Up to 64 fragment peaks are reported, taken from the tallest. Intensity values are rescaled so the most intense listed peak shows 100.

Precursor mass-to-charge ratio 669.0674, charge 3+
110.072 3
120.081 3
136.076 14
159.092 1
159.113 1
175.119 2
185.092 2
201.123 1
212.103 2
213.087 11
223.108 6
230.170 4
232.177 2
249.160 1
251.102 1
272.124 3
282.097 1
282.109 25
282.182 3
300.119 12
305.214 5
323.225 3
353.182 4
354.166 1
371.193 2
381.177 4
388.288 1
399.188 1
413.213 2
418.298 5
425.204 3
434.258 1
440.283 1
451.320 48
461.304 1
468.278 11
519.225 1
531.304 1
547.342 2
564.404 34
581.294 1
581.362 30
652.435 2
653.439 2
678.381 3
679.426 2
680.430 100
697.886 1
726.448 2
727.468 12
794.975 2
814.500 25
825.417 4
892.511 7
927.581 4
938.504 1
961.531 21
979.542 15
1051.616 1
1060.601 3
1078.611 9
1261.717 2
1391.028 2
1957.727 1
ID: [TMTpro]-YLVPDSVISYIK[TMTpro]
Conf.: secure
Also possible: none close
Modified residues: a TMTpro tag on the N-terminus and a TMTpro tag on K12
Calculated mass: 2004.1793 Da
Error: +0.6 ppm
Intensity explained: 83%
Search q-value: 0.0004
From protein: Nicotinamide-nucleotide adenylyltransferase (NMNAT3, A0A9F5J202)
Neutral mass: 2004.180 Da
Residues whose order the peaks leave open: P4-D5
Fragment matches: 136.08 -> Imm-Y; 185.09 -> PD-CO internal; 201.12 -> IS internal; 213.09 -> PD internal; 223.11 -> SY-CO internal; 251.10 -> SY internal; 282.11 -> PDS-H2O internal; 300.12 -> PDS internal; 305.21 -> cleaved tag; 399.19 -> VPDS internal; 440.28 -> a1; 451.32 -> y1; 468.28 -> b1; 564.40 -> y2; 581.36 -> b2; 652.44 -> a3; 680.43 -> b3; 727.47 -> y3; 814.50 -> y4; 892.51 -> b5; 927.58 -> y5; 961.53 -> b6-H2O; 979.54 -> b6; 1060.60 -> b7-H2O; 1078.61 -> b7

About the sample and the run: In terms of species, the sample is from Python bivittatus. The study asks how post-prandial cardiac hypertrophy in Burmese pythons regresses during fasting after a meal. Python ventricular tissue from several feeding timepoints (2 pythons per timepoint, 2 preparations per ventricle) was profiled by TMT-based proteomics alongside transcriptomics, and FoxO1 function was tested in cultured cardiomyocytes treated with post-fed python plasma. Ventricle lysed in SDS buffer, reduced/alkylated, SP3 digestion with Lys-C/trypsin, TMTpro 16-plex labelling, high-pH reversed-phase fractionation into 12 fractions, nano C18 LC on Q Exactive HF-X, HCD MS2 data-dependent top-15. Recorded for this sample: material: heart ventricle tissue; mixed: pooled feeding timepoints (TMT multiplex). enzyme=trypsin. The experiment used Q Exactive HF-X as its mass spectrometer. Charge deconvolution was applied to those fragments whose charge was readable.